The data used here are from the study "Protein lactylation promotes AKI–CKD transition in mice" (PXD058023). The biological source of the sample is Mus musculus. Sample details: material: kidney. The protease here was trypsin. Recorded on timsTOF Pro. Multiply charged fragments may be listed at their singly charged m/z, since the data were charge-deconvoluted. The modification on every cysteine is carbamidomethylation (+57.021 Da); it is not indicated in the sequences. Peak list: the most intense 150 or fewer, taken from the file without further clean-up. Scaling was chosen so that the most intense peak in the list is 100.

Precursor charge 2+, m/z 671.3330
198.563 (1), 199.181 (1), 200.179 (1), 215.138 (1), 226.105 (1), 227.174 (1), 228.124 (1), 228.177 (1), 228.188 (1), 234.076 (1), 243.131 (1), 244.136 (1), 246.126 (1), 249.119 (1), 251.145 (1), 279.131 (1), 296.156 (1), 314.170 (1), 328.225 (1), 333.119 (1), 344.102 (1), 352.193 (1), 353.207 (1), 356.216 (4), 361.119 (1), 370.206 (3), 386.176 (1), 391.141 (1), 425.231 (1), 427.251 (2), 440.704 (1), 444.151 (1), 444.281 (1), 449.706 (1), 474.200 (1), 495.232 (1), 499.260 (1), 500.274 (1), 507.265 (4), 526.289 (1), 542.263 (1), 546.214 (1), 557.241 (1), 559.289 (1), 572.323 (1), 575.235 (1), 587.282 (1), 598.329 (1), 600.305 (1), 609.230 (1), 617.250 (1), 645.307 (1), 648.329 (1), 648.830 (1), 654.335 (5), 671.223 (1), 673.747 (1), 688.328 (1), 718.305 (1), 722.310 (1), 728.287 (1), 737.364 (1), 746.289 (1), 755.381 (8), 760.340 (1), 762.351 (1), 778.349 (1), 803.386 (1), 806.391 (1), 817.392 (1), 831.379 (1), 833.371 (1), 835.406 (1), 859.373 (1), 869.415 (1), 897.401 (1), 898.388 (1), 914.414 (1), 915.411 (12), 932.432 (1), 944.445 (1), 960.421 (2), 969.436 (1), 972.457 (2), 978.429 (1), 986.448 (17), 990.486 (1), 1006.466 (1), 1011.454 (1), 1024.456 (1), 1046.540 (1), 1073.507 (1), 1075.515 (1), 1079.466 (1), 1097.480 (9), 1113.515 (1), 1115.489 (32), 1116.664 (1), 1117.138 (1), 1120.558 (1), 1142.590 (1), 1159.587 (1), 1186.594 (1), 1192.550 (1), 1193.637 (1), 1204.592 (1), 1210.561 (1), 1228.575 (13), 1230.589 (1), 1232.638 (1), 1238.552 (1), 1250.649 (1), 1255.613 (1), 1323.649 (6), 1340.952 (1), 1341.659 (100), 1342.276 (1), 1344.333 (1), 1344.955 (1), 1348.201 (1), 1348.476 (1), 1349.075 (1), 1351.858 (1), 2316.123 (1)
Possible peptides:
* LLEACTFHK[+86.0368]H [0.90]
Molecular formula: C60H92N16O17S
Error: -2.4 ppm
Species: Mus musculus
Observed mass: 1340.651 Da
Fragment assignments:
199.181 → a2
215.138 → internal LE-CO
227.174 → b2
228.177 → b2 isotope
243.131 → internal LE
314.170 → internal LEA
328.225 → a3
333.119 → internal ACT
356.216 → b3
361.119 → internal EAC
370.206 → y2
427.251 → b4
474.200 → internal LEAC
507.265 → y3
546.214 → internal CTFH
559.289 → a5
587.282 → b5
654.335 → y4
688.328 → b6
737.364 → y5-H2O
755.381 → y5
817.392 → b7-H2O
835.406 → b7
897.401 → y6-H2O
898.388 → y6-NH3
915.411 → y6
972.457 → b8
986.448 → y7
1097.480 → y8-H2O
1115.489 → y8
1186.594 → b9
1210.561 → y9-H2O
1228.575 → y9
1341.659 → prec